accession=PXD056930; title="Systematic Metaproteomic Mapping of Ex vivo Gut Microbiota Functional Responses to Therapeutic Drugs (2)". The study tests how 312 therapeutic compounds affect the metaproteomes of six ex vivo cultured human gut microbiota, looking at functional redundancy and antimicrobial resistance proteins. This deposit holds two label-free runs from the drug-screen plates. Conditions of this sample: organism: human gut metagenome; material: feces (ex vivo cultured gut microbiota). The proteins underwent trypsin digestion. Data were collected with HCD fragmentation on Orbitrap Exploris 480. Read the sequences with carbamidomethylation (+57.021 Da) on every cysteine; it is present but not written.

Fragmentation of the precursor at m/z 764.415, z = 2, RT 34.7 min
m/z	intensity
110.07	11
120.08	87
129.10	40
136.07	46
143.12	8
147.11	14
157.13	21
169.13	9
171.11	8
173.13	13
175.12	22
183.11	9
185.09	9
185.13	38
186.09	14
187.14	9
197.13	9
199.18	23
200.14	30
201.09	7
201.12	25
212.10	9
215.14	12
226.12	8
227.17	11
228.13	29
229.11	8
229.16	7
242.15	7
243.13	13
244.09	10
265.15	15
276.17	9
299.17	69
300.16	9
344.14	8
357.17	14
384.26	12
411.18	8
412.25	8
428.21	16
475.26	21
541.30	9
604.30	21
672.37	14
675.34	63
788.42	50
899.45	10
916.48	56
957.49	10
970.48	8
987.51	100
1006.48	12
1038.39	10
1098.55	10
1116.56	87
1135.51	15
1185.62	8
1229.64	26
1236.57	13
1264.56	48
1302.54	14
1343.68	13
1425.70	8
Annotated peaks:
m/z 175.12: y1
m/z 276.17: y2
m/z 475.26: y4
m/z 604.30: y5
m/z 675.34: y6
m/z 788.42: y7
m/z 916.48: y8
m/z 987.51: y9
m/z 1116.56: y10
m/z 1229.64: y11
m/z 1343.68: y12
m/z 185.13: b2
m/z 299.17: b3
m/z 412.25: b4
m/z 541.30: b5
m/z 899.45: y8-NH3
m/z 970.48: y9-NH3
m/z 1098.55: y10-H2O
m/z 157.13: a2
m/z 384.26: a4
m/z 186.09: AN internal
m/z 200.14: NL-CO internal
m/z 201.09: EA internal
m/z 215.14: LE-CO internal
m/z 228.13: NL internal
m/z 242.15: QL internal
m/z 243.13: LE internal
m/z 357.17: NLE internal
m/z 428.21: ANLE internal
Putative peptide: IANLEAQLAEAQTR
Match confidence: highly likely
Modifications: none | Calculated monoisotopic mass: 1526.8053 Da | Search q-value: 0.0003 | Residues the ladder does not order: I1-A2, A11-Q12